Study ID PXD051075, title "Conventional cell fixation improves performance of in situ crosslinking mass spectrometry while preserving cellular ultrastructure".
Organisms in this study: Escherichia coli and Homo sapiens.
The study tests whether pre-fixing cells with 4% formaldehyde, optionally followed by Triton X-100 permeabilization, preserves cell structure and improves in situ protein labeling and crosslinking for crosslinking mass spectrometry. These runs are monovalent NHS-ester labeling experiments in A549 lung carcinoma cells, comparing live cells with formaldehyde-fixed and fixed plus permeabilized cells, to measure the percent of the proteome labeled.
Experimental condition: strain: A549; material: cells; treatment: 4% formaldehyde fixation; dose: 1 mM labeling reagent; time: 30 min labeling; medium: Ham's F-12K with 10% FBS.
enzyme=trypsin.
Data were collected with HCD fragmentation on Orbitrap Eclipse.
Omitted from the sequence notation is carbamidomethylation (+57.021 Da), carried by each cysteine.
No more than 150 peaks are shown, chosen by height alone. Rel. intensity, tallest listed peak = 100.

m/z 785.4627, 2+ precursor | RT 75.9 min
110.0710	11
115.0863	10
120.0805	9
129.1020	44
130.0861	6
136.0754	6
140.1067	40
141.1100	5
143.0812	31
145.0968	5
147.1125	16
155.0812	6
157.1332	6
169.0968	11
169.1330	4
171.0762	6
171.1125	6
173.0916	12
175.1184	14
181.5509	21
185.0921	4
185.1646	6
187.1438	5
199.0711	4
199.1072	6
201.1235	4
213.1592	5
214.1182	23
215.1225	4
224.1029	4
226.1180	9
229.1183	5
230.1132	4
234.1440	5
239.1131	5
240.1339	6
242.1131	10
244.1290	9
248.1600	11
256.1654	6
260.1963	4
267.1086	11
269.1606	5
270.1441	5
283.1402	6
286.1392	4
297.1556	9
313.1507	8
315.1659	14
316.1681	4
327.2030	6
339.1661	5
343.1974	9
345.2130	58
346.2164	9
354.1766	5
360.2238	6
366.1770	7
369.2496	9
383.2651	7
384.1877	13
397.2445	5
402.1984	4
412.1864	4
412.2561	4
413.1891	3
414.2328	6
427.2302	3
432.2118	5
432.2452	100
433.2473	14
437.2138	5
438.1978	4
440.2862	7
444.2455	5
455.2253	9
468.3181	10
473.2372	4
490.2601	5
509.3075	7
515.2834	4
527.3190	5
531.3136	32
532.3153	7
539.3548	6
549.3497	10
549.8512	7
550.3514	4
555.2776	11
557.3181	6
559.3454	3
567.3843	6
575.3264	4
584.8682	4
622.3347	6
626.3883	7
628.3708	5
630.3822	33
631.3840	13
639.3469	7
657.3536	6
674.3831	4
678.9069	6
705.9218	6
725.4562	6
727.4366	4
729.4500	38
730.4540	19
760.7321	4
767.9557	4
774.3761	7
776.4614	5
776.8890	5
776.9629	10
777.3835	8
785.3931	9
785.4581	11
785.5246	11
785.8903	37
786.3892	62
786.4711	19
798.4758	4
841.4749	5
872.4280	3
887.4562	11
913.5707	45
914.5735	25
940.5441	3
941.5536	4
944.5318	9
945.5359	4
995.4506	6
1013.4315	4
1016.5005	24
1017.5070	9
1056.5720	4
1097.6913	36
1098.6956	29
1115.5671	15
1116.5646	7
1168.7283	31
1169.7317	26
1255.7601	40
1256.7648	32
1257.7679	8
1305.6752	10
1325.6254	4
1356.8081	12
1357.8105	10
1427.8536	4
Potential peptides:
1. AAATSAK(+56.03)K(+56.03)VVVSPTK 90%
Share of listed intensity explained: 61% | Backbone bonds with an ion: 13 of 14 | Protein: Nucleolin (NCL, P19338) | Protein positions: 56-70 | Species: Homo sapiens | Order not fixed by the main ion series: none
Fragment matches: a2+ 115.0863 | y1-H2O+ 129.1020 | y1-NH3+ 130.0861 | b2+ 143.0812 | int AT-CO 145.0968 | y1+ 147.1125 | int AT-H2O 155.0812 | int PT-CO 171.1125 | int AT 173.0916 | int SP 185.0921 | int PT 199.1072 | b3+ 214.1182 | b3+ isotope 215.1225 | int AAT-H2O 226.1180 | int AAT 244.1290 | y2+ 248.1600 | int AK(+56.03) 256.1654 | int SPT 286.1392 | b4-H2O+ 297.1556 | b4+ 315.1659 | b4+ isotope 316.1681 | y3-H2O+ 327.2030 | int SAK(+56.03) 343.1974 | y3+ 345.2130 | y3+ isotope 346.2164 | int K(+56.03)K(+56.03) 369.2496 | int K(+56.03)VV 383.2651 | b5-H2O+ 384.1877 | b5+ 402.1984 | y4-H2O+ 414.2328 | y4+ 432.2452 | y4+ isotope 433.2473 | int AK(+56.03)K(+56.03) 440.2862 | int TSAK(+56.03) 444.2455 | b6-H2O+ 455.2253 | int K(+56.03)K(+56.03)V 468.3181 | b6+ 473.2372 | int SAK(+56.03)K(+56.03) 527.3190 | y5+ 531.3136 | y5+ isotope 532.3153 | int AK(+56.03)K(+56.03)V 539.3548 | y9++ 549.3497 | y9++ isotope 549.8512 | y9++ 2nd isotope 550.3514 | int K(+56.03)K(+56.03)VV 567.3843 | y10++ 584.8682 | y6+ 630.3822 | y6+ isotope 631.3840 | b7-H2O+ 639.3469 | b7+ 657.3536 | y12++ 678.9069 | y7+ 729.4500 | y7+ isotope 730.4540 | prec-H2O++ 776.4614 | prec++ 785.4581 | b8+ 841.4749 | y8+ 913.5707 | y8+ isotope 914.5735 | b9+ 940.5441 | y9+ 1097.6913 | y9+ isotope 1098.6956 | y10+ 1168.7283 | y10+ isotope 1169.7317 | y11+ 1255.7601 | y11+ isotope 1256.7648 | y11+ 2nd isotope 1257.7679 | y12+ 1356.8081 | y12+ isotope 1357.8105 | y13+ 1427.8536